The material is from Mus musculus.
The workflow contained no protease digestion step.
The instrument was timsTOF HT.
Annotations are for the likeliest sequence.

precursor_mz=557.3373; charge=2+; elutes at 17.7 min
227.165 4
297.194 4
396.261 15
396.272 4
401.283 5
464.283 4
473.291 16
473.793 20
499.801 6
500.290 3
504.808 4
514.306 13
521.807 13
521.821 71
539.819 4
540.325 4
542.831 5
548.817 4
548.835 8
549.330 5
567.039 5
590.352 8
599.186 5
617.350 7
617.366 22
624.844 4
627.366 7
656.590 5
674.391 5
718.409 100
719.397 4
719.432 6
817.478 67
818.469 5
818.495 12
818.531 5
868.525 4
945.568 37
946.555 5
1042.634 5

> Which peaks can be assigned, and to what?
401.283 -> y(3) +LLR; 617.366 -> y(5) +SE; 718.409 -> y(6) +T; 817.478 -> y(7) +V; 945.568 -> y(8) +K; 473.291 -> y(8)^2+; 1042.634 -> y(9) +P; 521.821 -> y(9)^2+; 297.194 -> b(3) +APK; 396.261 -> b(4) +V; 464.283 -> y(8)-18^2+; 548.817 -> parent-17^2+

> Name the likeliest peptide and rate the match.
#1 APKVTSELLR	99%